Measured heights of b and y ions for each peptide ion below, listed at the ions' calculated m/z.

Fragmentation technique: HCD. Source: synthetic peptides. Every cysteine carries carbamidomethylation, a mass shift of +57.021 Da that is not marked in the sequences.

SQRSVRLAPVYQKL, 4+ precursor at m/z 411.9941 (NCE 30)
132.102 3 y1
260.197 13 y2
276.163 2 y4^2
276.500 1 b7^3
300.179 4 b8^3
332.530 1 b9^3
357.704 4 b6^2
363.226 1 y9^3
388.255 3 y3
414.246 5 b7^2
449.764 100 b8^2
498.291 5 b9^2
547.825 15 b10^2
551.319 10 y4
629.357 1 b11^2
650.387 1 y5

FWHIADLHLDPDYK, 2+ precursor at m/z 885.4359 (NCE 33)
147.113 20 y1
310.176 74 y2
334.155 5 b2
425.203 8 y3
471.214 100 b3
522.256 94 y4
584.298 15 b4
624.812 6 b10^2
637.283 20 y5
655.335 13 b5
718.862 23 y12^2
750.367 12 y6
770.362 15 b6
811.902 6 y13^2
883.446 13 b7
887.426 13 y7
1000.510 15 y8
1020.505 7 b8
1115.537 9 y9
1133.589 8 b9
1186.574 35 y10
1248.616 22 b10
1299.658 20 y11
1436.717 8 y12
1460.696 5 b12

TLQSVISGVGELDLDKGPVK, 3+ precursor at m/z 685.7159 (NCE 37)
147.113 40 y1
215.139 73 b2
343.198 16 b3
343.234 11 y3
400.255 67 y4
492.790 8 y9^2
528.350 77 y5
585.822 35 y11^2
635.356 14 y12^2
643.377 29 y6
663.867 20 y13^2
707.383 48 y14^2
756.461 44 y7
763.925 14 y15^2
871.488 66 y8
984.572 42 y9
1113.615 16 y10
1170.636 100 y11
1269.705 16 y12
1326.726 33 y13
1413.758 45 y14
1526.842 11 y15

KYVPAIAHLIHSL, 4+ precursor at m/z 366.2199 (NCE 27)
110.071 31 imm H
132.102 12 y1
219.134 26 y2
235.142 2 y4^2
244.647 2 b4^2
292.166 30 b2
356.193 31 y3
357.882 34 y10^3
360.214 38 y6^2
391.234 100 b3
395.732 47 y7^2
444.259 3 b12^3
452.274 38 y8^2
469.277 14 y4
487.793 38 y9^2
488.287 38 b4
536.319 29 y10^2
559.324 10 b5
582.361 17 y5
719.420 16 y6
790.457 21 y7
903.541 5 y8
974.578 3 y9

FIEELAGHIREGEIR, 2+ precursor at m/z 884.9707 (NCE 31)
175.119 67 y1
261.160 13 b2
288.203 100 y2
390.202 11 b3
474.267 41 y4
519.245 14 b4
533.791 10 y9^2
569.310 13 y10^2
603.310 14 y5
625.852 43 y11^2
690.373 54 y12^2
741.373 16 b13^2
754.894 13 y13^2
811.436 8 y14^2
1010.531 8 b9
1066.575 8 y9
1166.632 9 b10
1295.674 19 b11
1481.738 67 b13
1594.822 20 b14

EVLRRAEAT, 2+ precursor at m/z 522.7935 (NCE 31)
120.066 42 y1
191.103 28 y2
229.118 20 b2
327.706 14 b5^2
427.746 100 b7^2
458.272 70 y8^2
463.264 43 b8^2
547.283 13 y5